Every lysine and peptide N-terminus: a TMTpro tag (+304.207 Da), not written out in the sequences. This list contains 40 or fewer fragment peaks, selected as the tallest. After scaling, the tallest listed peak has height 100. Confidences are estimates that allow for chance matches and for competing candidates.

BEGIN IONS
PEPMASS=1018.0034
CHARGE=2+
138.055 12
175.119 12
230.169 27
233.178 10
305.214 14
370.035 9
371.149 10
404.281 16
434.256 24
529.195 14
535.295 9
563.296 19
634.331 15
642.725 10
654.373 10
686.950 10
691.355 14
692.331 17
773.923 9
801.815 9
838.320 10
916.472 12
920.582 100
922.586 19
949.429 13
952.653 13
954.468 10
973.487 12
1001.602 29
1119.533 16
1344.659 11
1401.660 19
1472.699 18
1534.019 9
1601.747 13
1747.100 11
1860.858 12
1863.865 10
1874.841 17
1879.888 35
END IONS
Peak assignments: 175.119 is y1 +R, 692.331 is y8, 949.429 is y10 +QE, 1119.533 is y12 +GI, 1344.659 is y14 +PQ, 1401.660 is y15 +G, 1472.699 is y16 +A, 1601.747 is y17 +E, 434.256 is b1 +E, 563.296 is b2 +E, 634.331 is b3 +A, 691.355 is b4 +G, 916.472 is b6 +PQ, 973.487 is b7 +G, 1860.858 is b17, 535.295 is a2, 305.214 is cleaved tag
Assignment: EEAGPQGIQEASAGSGSR - secure
Molecular formula: C76[13C]7H136N24[15N]2O33
Precursor error: -0.8 ppm
From protein: Coiled-coil domain-containing protein 8 homolog (Ccdc8, D3YZV8)
Protein positions: 600-617
Organism: Mus musculus

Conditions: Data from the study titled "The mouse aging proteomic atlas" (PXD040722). The sample was prepared from Mus musculus. The sample: strain: C57BL/6J; genotype: wild type; mixed in run: ages 6, 15, 24 and 30 months. For digestion, trypsin was used. Spectra were acquired on Orbitrap Fusion Lumos.